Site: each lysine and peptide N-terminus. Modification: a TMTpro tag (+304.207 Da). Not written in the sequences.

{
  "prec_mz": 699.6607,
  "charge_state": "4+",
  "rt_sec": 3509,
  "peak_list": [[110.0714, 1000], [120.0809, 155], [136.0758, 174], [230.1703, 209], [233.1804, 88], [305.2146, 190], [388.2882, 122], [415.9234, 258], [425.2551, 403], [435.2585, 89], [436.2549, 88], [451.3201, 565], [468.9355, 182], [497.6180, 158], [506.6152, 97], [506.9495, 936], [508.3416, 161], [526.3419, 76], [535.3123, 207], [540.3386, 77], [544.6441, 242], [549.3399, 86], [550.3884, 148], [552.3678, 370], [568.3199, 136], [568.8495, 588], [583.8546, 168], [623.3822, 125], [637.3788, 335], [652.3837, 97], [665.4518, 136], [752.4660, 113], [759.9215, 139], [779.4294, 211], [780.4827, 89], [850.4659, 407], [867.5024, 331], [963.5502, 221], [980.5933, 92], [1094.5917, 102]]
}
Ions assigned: H immonium at 110.0714 | intact tag at 305.2146 | b7+++ at 425.2551 | y1 at 451.3201 | b8+++ at 468.9355 | b9+++ at 506.9495 | b5++ at 540.3386 | b10+++ at 544.6441 | y2 at 552.3678 | b11+++ at 568.3199 | b6++ at 568.8495 | b7++ at 637.3788 | y3 at 665.4518 | b9++ at 759.9215 | y4 at 780.4827 | y13-NH3++ at 850.4659 | y5 at 867.5024 | y6 at 980.5933
Match: KN(+0.98)GGLGHMNIALLSDLTK [good]
Modifications: deamidation on N2; Calculated mass: 2794.6197 Da; Error: -2.1 ppm; Matched intensity: 66%; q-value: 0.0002; From protein: Thioredoxin-dependent peroxide reductase, mitochondrial (PRDX3, P30048); Taxon: Homo sapiens; Residues the ladder does not order: K1-L5

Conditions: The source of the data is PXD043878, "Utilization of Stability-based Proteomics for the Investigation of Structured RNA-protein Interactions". Source species: Homo sapiens. Digestion protease: trypsin. Fragmentation was carried out by HCD, with Orbitrap Exploris 480 as the instrument.